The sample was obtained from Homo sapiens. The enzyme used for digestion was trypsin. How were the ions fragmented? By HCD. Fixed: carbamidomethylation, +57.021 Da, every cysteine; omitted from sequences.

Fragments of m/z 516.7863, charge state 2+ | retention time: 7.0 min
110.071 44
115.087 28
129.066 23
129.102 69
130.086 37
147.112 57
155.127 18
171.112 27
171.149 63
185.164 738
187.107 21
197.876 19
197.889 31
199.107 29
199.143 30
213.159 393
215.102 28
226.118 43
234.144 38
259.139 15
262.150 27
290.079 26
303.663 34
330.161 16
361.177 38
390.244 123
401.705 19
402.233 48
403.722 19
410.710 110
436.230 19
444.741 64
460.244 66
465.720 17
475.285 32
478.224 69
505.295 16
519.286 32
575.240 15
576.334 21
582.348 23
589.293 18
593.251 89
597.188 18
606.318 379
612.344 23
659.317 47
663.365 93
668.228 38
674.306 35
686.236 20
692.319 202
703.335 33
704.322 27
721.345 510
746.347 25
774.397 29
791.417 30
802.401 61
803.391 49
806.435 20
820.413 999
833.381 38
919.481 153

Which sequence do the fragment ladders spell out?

The neutral mass is 1031.558 Da for the 2+ precursor at m/z 516.7863.

y series, C-terminal residue first, counted from water plus a proton (19.018):
y1 147.112: +128.094 = K
y3 390.244: +243.132 = tentatively D + K, or R + S, order unknown
y4 519.286: +129.042 = E
y5 606.318: +87.032 = S
y6 721.345: +115.027 = D
y7 820.413: +99.068 = V
y8 919.481: +99.068 = V
The gap from the last y ion to the whole peptide (MH+) is 113.08, which corresponds to L/I

So far the sequence reads LVVDSE[gap 243.132]K, with masses in place of the unread parts. Mass does not tell L from I, so L stands for either.

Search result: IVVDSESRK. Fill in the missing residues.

243.132 Da is SR, whose residues add up to 243.133.
The whole peptide comes to 1031.561 Da, against 1031.558 measured.

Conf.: almost certain, 99%
Fragment assignments: y_1 (147.112) | y_3 (390.244) | y_4 (519.286) | y_5 (606.318) | y_5²⁺ (303.663) | y_6 (721.345) | y_6²⁺ (361.177) | y_7 (820.413) | y_7²⁺ (410.710) | y_8 (919.481) | y_8²⁺ (460.244) | b_2 (213.159) | y_1-H2O (129.102) | y_1-NH3 (130.086) | y_5-NH3 (589.293) | y_6-H2O (703.335) | y_6-NH3 (704.322) | y_7-H2O (802.401) | y_7-NH3 (803.391) | y_7-H2O²⁺ (401.705) | a_2 (185.164) | internal-VV-CO (171.149) | internal-VD-CO (187.107) | internal-VV (199.143) | internal-VD (215.102)